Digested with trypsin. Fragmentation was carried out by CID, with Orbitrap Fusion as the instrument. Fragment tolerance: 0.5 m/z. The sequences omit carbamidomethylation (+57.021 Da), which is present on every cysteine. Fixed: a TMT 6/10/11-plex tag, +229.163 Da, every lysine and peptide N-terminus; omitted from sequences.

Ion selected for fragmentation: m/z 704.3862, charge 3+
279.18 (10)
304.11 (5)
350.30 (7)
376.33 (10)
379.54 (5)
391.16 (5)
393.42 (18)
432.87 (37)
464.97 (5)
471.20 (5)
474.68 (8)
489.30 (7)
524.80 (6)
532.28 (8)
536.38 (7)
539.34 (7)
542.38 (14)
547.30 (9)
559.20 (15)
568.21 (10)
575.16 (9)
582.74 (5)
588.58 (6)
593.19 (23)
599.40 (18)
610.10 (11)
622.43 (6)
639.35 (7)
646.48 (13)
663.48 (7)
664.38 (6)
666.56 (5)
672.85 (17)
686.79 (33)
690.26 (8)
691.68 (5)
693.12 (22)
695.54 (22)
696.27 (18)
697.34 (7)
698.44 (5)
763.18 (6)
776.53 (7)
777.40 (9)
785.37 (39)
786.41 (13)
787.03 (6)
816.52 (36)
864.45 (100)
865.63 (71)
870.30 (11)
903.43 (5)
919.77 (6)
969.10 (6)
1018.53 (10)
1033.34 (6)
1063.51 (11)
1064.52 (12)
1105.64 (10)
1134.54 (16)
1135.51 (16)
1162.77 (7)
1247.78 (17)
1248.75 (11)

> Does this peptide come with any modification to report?
No, none to report.

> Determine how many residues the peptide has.
Length: 16 residues.

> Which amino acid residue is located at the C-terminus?
R, that is, arginine.

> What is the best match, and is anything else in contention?
QIAGWYDALPAHWVVR
Estimated probability: 0.99

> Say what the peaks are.
350.30 y9(3+); 393.42 b5(2+); 432.87 y7(2+); 471.20 b2; 489.30 y8(2+); 524.80 y9(2+); 532.28 b7(2+); 542.38 b3; 559.20 y4; 568.21 b8(2+); 599.40 b4; 672.85 b10(2+); 696.27 y5; 697.34 y5 13C; 785.37 b5 or y13(2+); 864.45 y7; 865.63 y7 13C; 870.30 b13(2+); 919.77 b14(2+); 969.10 b15(2+); 1063.51 b7; 1134.54 b8; 1247.78 b9; 1248.75 b9 13C

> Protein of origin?
Choice-of-anchor D domain (PAPYR_2452, A0ABQ8URC5), residues 629 to 644.

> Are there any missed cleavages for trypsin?
There are none.

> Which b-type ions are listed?
b2, b3, b4, b5, b7, b8, b9, b10, b13, b14 and b15.